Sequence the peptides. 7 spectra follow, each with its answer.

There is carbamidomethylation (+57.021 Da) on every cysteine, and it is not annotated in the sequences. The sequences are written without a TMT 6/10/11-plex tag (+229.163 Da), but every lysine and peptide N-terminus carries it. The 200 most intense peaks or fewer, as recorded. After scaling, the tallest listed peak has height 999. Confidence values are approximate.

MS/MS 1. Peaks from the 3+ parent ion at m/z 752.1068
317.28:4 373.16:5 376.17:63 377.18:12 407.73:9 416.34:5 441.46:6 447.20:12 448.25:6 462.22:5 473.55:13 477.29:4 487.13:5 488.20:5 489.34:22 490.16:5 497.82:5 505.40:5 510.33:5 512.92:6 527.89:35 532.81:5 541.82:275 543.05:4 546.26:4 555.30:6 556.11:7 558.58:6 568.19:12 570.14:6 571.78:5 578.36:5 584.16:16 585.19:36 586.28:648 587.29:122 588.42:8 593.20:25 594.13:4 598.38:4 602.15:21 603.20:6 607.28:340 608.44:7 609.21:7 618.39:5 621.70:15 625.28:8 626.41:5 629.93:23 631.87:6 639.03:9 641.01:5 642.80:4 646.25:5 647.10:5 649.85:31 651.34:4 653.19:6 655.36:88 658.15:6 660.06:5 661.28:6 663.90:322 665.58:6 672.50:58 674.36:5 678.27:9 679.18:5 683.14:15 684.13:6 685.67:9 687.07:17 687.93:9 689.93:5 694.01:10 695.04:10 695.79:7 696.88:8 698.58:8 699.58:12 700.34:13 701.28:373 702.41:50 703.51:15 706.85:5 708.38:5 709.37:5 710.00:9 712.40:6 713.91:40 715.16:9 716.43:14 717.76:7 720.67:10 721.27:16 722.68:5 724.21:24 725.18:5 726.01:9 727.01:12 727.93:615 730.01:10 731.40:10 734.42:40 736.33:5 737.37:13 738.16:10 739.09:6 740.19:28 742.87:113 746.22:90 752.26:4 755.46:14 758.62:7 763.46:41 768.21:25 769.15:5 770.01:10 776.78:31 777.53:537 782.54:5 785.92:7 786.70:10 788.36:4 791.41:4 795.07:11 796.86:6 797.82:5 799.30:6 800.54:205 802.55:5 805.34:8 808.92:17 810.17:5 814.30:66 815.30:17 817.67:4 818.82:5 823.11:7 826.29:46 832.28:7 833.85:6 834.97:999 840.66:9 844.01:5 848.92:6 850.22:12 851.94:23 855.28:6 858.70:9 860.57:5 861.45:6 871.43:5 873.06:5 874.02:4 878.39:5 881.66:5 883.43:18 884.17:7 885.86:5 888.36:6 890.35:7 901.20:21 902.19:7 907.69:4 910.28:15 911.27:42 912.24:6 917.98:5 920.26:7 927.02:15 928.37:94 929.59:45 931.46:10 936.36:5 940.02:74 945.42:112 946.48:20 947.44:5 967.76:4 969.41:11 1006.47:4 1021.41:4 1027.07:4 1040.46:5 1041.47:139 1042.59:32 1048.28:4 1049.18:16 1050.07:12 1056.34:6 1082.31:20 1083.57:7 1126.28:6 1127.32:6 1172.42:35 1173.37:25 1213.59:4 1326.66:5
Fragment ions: 376.17 y1 +K; 489.34 y2 +L; 586.28 y3 +P; 800.54 y5 +VD; 928.37 y6 +Q; 1041.47 y7 +L; 1172.42 y8 +M; 655.36 y9++ +H; 814.30 b6; 945.42 b7 +M; 541.82 b8++ +H; 607.28 b9++ +M; 663.90 b10++ +L; 727.93 b11++ +Q; 834.97 b13++ +VD; 940.02 b15++ +PL; 701.28 y4 or b5; 777.53 y11++ or b12++; 746.22 prec-H2O+++; 377.18 y1 13C; 490.16 y2 13C; 587.29 y3 13C; 815.30 b6 13C; 946.48 b7 13C; 1042.59 y7 13C; 1173.37 y8 13C
Suggested sequence: SVATLLMHMLQVDPLK (confidence 99%)
Precursor error: -0.4 ppm
Explained intensity: 73%
Cleavages seen: 9 of 15

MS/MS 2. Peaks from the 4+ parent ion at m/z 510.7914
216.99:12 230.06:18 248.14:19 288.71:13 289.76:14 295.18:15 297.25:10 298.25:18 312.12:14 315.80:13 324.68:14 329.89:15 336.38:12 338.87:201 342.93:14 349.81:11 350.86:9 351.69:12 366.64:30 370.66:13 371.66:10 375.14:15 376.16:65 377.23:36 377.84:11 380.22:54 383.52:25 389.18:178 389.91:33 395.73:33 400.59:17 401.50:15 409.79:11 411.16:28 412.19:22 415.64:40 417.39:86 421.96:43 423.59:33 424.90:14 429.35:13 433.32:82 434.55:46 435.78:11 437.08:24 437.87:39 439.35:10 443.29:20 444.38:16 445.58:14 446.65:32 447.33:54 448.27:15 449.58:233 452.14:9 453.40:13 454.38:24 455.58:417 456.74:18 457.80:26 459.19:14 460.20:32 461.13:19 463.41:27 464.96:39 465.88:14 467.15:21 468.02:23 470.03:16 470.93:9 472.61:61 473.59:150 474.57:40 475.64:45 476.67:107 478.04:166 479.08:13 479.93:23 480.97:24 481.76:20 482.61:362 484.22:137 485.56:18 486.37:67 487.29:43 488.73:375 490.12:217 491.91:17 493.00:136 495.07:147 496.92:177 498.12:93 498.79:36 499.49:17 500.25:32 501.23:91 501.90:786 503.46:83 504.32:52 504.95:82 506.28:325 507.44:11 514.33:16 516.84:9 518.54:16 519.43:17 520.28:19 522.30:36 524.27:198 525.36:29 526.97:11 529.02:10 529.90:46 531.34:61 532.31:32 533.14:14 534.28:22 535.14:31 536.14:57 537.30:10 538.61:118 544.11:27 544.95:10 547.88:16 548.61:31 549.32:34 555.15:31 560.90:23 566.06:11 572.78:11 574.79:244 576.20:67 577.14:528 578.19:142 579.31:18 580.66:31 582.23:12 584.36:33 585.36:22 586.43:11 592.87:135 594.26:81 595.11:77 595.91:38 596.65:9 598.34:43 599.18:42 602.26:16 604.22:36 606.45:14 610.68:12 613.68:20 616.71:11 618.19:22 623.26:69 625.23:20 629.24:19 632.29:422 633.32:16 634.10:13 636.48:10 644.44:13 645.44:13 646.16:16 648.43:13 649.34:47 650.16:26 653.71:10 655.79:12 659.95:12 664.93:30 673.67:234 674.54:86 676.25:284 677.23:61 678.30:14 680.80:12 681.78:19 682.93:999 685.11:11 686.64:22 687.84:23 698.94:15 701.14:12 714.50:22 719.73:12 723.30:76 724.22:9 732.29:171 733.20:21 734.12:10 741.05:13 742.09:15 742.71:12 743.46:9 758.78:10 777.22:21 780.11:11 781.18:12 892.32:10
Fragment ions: 411.16 y3 +VHR; 417.39 y7++; 473.59 y8++ +L; 524.27 y9++ +T; 574.79 y10++ +T; 632.29 y11++ +D; 682.93 y12++ +T; 455.58 y12+++; 488.73 y13+++ +V; 478.04 b2 +TF; 577.14 b3 +V; 676.25 b4 +V; 538.61 b8-H2O++; 732.29 y6 or y13++; 506.28 prec-H2O++++; 479.08 b2 13C; 578.19 b3 13C; 677.23 b4 13C
Suggested sequence: TFVVTDTTLTHLAVHR (confidence 99%)
Precursor error: -0.1 ppm
Explained intensity: 39%
Cleavages seen: 9 of 15

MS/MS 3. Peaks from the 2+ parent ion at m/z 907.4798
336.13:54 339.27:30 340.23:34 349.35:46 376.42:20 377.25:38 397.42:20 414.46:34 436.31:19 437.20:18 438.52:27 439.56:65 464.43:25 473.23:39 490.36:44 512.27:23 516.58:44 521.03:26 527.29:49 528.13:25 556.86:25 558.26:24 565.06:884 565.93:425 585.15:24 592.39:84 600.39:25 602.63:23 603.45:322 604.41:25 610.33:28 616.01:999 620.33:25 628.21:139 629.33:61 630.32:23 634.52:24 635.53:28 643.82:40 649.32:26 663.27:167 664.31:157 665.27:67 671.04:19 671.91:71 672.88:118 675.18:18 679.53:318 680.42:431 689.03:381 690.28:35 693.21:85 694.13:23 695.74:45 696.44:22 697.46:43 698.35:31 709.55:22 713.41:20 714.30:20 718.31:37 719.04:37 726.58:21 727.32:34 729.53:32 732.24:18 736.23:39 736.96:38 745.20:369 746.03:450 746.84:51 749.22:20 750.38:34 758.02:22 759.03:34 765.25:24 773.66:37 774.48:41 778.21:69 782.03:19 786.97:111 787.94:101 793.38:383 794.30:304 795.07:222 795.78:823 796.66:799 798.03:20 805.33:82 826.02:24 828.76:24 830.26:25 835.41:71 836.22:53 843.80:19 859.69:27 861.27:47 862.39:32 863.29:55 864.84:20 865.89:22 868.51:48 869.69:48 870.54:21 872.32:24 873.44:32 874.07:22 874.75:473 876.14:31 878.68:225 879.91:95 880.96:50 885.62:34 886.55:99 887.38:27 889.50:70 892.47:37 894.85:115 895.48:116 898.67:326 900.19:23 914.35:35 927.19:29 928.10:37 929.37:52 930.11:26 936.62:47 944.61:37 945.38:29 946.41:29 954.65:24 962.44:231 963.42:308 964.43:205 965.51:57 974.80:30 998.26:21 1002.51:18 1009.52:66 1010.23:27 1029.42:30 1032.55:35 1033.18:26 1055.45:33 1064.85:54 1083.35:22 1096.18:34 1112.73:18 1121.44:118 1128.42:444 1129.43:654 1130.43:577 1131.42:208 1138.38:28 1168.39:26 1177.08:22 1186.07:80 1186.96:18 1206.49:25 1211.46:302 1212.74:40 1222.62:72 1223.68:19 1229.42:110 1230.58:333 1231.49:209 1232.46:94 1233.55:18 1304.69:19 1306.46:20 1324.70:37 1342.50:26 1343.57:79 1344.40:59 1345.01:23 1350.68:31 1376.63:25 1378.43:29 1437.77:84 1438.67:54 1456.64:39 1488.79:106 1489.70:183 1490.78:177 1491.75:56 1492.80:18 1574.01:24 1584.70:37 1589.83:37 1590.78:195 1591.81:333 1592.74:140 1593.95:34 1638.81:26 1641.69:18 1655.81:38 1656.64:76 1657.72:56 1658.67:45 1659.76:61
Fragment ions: 490.36 y2 +NK; 603.45 y3 +L; 805.33 y5 +SD; 936.62 y6 +M; 1121.44 y8 +GQ; 1222.62 y9 +T; 1350.68 y11 +GA; 1437.77 y12 +S; 377.25 b1 +F; 464.43 b2 +S; 592.39 b4 +GA; 693.21 b5 +T; 750.38 b6 +G; 878.68 b7 +Q; 1009.52 b8 +M; 1211.46 b10 +SD; 1324.70 b11 +L; 349.35 a1; 898.67 prec-H2O++; 604.41 y3 13C; 694.13 b5 13C; 1223.68 y9 13C
Suggested sequence: FSGATGQMSDLNK (confidence 90%)
Precursor error: +0.3 ppm
Explained intensity: 11%
Cleavages seen: 9 of 12

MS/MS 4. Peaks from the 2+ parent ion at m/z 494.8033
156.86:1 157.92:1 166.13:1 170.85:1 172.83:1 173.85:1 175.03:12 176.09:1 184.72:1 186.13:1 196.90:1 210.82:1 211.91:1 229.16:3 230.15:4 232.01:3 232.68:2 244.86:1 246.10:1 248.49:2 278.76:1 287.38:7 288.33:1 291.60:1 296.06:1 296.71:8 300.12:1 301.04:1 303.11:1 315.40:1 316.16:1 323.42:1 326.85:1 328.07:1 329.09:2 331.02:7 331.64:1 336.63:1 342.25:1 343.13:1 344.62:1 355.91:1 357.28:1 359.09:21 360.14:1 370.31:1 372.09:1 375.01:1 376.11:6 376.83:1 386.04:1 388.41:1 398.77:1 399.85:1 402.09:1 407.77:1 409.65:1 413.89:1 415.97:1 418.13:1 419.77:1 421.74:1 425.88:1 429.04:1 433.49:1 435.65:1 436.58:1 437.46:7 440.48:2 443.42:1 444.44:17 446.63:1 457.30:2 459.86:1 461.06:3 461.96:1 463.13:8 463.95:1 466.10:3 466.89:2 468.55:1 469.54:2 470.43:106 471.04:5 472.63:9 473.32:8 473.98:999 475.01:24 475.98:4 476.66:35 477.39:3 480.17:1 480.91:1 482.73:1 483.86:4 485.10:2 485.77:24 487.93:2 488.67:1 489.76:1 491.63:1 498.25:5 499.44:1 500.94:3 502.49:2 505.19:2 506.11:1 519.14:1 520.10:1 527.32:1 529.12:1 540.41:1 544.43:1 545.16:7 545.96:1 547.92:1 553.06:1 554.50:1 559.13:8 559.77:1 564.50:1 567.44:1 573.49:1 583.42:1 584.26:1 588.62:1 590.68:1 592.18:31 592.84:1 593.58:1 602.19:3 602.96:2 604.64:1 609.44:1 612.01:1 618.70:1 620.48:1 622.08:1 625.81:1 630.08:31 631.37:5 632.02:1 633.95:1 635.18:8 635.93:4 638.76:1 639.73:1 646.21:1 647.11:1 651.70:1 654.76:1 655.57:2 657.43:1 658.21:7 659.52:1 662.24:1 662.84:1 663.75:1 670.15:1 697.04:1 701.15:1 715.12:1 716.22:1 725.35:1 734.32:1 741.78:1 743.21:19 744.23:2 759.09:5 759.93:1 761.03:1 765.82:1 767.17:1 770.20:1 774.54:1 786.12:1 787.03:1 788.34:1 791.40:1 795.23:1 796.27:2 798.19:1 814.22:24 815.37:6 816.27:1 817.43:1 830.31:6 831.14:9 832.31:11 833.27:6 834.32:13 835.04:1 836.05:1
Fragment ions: 359.09 y3 +IAR; 630.08 b4; 814.22 b6 +IA; 485.77 prec-H2O++; 360.14 y3 13C; 815.37 b6 13C
Suggested sequence: TLGEIAR (confidence 90%)
Precursor error: +0.5 ppm
Explained intensity: 7%
Cleavages seen: 2 of 6

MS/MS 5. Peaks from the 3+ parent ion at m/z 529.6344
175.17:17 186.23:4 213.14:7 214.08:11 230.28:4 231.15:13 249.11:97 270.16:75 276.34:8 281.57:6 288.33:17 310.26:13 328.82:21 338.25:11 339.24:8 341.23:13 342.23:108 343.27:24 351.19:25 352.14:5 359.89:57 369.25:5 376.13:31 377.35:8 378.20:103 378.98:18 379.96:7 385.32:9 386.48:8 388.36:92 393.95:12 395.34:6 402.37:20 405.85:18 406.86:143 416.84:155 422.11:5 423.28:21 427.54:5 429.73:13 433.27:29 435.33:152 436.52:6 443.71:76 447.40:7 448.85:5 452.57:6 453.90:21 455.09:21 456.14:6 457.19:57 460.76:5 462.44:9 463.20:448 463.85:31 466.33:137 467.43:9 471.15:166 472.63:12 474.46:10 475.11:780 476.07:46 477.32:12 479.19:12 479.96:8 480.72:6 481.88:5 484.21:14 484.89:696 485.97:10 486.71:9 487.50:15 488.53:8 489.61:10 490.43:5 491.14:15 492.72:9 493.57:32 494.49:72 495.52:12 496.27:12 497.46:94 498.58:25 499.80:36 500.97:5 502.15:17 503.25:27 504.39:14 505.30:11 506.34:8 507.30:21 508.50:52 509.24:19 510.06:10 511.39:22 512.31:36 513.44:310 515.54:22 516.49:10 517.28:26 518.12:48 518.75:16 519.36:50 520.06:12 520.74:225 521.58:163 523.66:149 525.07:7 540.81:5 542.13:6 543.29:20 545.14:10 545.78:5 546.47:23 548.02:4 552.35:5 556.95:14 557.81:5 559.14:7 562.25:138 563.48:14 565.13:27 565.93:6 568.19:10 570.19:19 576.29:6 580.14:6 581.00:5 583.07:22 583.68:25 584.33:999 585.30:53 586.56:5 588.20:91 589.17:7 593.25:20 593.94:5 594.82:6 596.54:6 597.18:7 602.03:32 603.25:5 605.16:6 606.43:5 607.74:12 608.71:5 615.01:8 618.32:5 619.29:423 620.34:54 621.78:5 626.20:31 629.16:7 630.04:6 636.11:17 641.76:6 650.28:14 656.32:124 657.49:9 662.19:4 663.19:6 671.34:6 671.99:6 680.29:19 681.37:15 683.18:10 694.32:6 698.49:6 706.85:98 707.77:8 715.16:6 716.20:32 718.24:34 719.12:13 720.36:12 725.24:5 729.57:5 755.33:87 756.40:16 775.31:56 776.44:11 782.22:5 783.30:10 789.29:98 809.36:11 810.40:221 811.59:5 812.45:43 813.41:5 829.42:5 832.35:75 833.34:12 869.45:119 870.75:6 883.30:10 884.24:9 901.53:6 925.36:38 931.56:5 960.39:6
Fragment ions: 562.25 y4; 619.29 y5 +G; 718.24 y6 +V; 359.89 y6++; 775.31 y7 +G; 388.36 y7++; 832.35 y8 +G; 416.84 y8++; 466.33 y9++ +V; 543.29 b3 +EAL; 656.32 b4 +I; 755.33 b5 +V; 378.20 b5++; 812.45 b6 +G; 406.86 b6++; 869.45 b7 +G; 435.33 b7++; 484.89 b8++ +V; 513.44 b9++ +G; 706.85 b12++ +CNL; 270.16 y2-H2O; 584.33 b10-H2O++; 523.66 prec-H2O+++; 620.34 y5 13C; 657.49 b4 13C; 719.12 y6 13C; 756.40 b5 13C; 776.44 y7 13C; 813.41 b6 13C; 833.34 y8 13C
Suggested sequence: EALIVGGVGCNLR (confidence 99%)
Precursor error: +0.0 ppm
Explained intensity: 48%
Cleavages seen: 8 of 12

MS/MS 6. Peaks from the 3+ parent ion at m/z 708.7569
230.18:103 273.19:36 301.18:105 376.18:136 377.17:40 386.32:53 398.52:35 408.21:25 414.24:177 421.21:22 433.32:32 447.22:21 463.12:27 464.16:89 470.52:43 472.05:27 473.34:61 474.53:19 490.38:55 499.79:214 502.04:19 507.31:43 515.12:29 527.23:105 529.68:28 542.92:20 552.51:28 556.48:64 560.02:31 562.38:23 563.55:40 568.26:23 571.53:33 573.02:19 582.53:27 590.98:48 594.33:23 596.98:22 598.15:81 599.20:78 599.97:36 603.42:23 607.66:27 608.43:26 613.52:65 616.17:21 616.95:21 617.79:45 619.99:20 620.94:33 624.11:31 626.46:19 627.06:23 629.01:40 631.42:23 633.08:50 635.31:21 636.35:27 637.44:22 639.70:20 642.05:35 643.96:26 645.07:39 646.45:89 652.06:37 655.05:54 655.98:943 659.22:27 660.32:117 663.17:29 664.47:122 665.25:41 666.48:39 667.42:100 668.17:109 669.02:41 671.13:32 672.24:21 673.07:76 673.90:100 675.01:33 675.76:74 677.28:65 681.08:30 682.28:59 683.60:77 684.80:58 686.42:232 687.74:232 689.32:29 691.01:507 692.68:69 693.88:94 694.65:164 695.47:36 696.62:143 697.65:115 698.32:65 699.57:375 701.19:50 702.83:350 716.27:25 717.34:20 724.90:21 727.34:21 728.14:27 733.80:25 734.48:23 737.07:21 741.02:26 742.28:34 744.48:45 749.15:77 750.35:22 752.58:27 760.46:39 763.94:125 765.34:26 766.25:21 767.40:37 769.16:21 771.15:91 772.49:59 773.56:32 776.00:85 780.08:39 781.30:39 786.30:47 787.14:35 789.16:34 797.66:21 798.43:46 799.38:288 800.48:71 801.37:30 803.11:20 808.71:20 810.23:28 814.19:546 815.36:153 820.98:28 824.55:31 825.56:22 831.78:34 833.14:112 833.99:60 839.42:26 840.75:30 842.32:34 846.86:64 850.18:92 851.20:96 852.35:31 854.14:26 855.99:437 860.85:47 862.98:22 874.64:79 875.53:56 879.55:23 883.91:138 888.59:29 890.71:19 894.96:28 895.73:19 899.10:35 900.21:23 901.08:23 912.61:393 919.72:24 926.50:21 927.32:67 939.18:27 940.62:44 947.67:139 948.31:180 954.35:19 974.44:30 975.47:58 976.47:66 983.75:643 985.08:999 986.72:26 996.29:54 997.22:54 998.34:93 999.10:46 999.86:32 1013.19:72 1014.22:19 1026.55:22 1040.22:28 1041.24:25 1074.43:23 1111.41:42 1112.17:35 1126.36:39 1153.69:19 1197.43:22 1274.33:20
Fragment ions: 376.18 y1 +K; 646.45 y3 +NR; 655.98 y9++; 763.94 y11++ +TD; 799.38 y12++ +A; 855.99 y13++ +I; 912.61 y14++ +I; 301.18 b1 +A; 414.24 b2 +I; 527.23 b3 +I; 699.57 b5 +AT; 814.19 b6 +D; 464.16 b7++ +L; 499.79 b8++ +A; 686.42 y4-NH3; 702.83 prec-H2O+++; 377.17 y1 13C; 815.36 b6 13C
Suggested sequence: AIIATDLALYFGNRK (confidence 99%)
Precursor error: -0.9 ppm
Explained intensity: 32%
Cleavages seen: 10 of 14

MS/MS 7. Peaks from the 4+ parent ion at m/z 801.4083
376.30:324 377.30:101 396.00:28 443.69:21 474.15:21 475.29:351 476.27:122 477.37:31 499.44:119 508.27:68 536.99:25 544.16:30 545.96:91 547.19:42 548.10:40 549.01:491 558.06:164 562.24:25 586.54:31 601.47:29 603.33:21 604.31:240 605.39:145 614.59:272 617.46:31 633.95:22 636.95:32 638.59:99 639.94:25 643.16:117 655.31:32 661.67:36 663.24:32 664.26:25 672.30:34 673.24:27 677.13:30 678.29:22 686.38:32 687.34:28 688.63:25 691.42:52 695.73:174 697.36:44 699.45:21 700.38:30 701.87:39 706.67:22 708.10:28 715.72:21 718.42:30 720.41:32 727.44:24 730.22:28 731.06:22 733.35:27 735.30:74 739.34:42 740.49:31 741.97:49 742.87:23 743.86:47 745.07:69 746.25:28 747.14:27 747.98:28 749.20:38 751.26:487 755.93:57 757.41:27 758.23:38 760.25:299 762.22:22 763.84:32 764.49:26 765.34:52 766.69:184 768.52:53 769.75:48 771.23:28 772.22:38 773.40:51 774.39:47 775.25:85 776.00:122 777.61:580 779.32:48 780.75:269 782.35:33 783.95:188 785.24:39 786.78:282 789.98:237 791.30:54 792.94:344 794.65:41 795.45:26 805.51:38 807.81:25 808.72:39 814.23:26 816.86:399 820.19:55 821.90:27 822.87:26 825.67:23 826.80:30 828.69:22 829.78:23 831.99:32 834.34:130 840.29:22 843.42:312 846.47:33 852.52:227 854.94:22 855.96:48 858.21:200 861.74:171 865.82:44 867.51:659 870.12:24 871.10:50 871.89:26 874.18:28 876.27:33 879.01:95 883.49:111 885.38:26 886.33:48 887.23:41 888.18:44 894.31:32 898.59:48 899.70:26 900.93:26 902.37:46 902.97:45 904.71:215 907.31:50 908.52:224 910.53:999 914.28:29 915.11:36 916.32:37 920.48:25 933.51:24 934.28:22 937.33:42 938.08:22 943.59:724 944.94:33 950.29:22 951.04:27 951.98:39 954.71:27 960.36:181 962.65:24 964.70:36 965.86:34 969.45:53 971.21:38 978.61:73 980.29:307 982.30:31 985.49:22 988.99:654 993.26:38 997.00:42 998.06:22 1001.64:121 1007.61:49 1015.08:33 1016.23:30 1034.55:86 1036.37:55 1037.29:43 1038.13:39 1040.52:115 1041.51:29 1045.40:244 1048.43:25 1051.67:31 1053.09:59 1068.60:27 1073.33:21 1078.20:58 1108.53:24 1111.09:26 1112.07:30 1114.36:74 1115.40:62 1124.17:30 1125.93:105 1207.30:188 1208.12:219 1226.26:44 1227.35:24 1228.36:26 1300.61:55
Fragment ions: 376.30 y1 +K; 475.29 y2 +V; 604.31 y3 +E; 545.96 y6++ +HYW; 638.59 y8++ +GQ; 960.36 y14++; 988.99 y15++ +G; 1045.40 y16++ +L; 786.78 b13++; 843.42 b14++ +I; 1125.93 b19++; 1207.30 b20++ +Y; 777.61 b13-H2O++; 751.26 b5 or b12++; 476.27 y2 13C
Suggested sequence: FTGESYTVLGDTAIENGQHYWEVK (confidence 99%)
Precursor error: +0.5 ppm
Explained intensity: 24%
Cleavages seen: 12 of 23

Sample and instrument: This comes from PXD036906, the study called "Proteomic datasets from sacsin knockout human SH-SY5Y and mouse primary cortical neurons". The origin of the sample is Mus musculus. The protein sample was treated with trypsin for digestion. Fragmentation method: CID. Fragment masses are of low resolution, good to about 0.5 m/z.